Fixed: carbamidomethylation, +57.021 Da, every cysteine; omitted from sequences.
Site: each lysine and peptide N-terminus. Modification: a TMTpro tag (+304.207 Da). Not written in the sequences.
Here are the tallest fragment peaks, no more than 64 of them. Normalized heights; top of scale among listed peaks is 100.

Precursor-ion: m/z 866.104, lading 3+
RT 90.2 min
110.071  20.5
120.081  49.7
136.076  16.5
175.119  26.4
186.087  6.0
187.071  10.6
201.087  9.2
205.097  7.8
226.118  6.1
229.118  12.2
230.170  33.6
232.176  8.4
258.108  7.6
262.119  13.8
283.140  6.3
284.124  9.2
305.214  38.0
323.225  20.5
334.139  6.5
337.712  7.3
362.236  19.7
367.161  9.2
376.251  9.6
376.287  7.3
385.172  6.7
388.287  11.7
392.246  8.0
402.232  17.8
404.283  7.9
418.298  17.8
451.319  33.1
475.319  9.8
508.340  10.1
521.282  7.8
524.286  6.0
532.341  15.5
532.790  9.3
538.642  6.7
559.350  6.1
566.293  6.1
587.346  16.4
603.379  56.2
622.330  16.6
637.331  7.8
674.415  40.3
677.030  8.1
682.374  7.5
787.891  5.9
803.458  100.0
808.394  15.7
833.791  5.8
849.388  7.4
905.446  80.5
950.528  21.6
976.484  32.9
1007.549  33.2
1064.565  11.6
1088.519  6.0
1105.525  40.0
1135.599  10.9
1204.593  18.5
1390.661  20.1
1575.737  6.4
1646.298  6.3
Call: GLGAAEFGGAAGEVEAPGETFAQR - near certain
Chemical formula: C107[13C]7H175N29[15N]2O38 | Monoisotopic mass: 2595.2890 Da | Intensity explained: 68% | Cleavages seen: 19 of 23 | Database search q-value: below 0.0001 | Measured neutral mass: 2595.290 Da | Residues whose order the peaks leave open: G12-E13, G18-E19, F21-Q23
Ion assignments: 120.081 [immonium F]; 175.119 [y1]; 186.087 [int GGA]; 187.071 [int GE]; 201.087 [int AE]; 205.097 [int FG]; 226.118 [int APG]; 229.118 [int EV]; 258.108 [int AGE]; 262.119 [int FGG]; 284.124 [int PGE]; 305.214 [intact tag]; 334.139 [int EFG]; 362.236 [b1]; 385.172 [int PGET]; 475.319 [b2]; 521.282 [y4]; 532.341 [b3]; 603.379 [b4]; 622.330 [y5]; 674.415 [b5]; 803.458 [b6]; 808.394 [y7]; 905.446 [y8]; 950.528 [b7]; 976.484 [y9]; 1007.549 [b8]; 1064.565 [b9]; 1105.525 [y10]; 1135.599 [b10]; 1204.593 [y11]; 1390.661 [y13]

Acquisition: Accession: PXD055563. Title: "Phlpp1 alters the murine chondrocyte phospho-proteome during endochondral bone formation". Sample source (organism): Mus musculus. Sample details: material: chondrocytes; extract: total protein (unenriched); fraction: 06. The digestion used trypsin. Measured on Orbitrap Fusion Lumos.